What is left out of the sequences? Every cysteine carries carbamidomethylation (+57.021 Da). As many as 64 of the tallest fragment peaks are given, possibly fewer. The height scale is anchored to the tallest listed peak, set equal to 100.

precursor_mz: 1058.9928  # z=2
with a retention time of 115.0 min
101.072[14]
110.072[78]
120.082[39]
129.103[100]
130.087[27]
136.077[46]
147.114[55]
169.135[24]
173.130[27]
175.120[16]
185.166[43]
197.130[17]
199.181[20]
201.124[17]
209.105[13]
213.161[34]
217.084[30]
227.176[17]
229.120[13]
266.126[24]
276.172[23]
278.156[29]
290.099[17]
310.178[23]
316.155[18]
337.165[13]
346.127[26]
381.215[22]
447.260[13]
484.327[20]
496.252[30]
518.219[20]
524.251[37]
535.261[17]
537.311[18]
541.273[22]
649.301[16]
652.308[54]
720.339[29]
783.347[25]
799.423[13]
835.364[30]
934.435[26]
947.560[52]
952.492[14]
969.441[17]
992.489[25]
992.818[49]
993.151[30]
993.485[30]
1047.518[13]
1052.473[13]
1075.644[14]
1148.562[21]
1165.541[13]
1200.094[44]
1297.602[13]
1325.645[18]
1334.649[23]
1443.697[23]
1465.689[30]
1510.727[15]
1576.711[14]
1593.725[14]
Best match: TDVAHQMWTIVDANQEMK
ID confidence: 90%
Other possibilities: none
Modified residues: none
Monoisotopic mass: 2115.9718 Da
Mass error: -0.3 ppm
Share of listed intensity explained: 47%
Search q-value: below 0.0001
From protein: Uncharacterized protein (CAALFM_C205220CA, A0A1D8PHC5)
Location: 522-539
Taxon: Candida albicans
Precursor neutral mass: 2115.971 Da
Stretches of unproven order: T1-D2, A4-H5, Q15-E16
Matched peaks: 147.114 (y1 +K); 278.156 (y2 +M); 535.261 (y4 +QE); 649.301 (y5 +N); 720.339 (y6 +A); 835.364 (y7 +D); 934.435 (y8 +V); 1047.518 (y9 +I); 1148.562 (y10 +T); 1334.649 (y11 +W); 1465.689 (y12 +M); 1593.725 (y13 +Q); 217.084 (b2 +TD); 316.155 (b3 +V); 524.251 (b5 +AH); 652.308 (b6 +Q); 783.347 (b7 +M); 969.441 (b8 +W); 129.103 (y1-H2O); 130.087 (y1-NH3); 1576.711 (y13-NH3); 1052.473 (b9-H2O); 1165.541 (b10-H2O); 496.252 (a5); 337.165 (int. AHQ); 101.072 (Q immonium); 110.072 (H immonium)

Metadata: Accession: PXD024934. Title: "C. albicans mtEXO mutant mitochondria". Organism of origin: Candida albicans. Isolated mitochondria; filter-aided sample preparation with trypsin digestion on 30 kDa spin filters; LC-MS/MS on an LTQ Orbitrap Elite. Sample conditions: material: isolated mitochondria; extract: FASP trypsin digest. Protein cleavage by trypsin. MS instrument: LTQ Orbitrap Elite | fragmentation: HCD.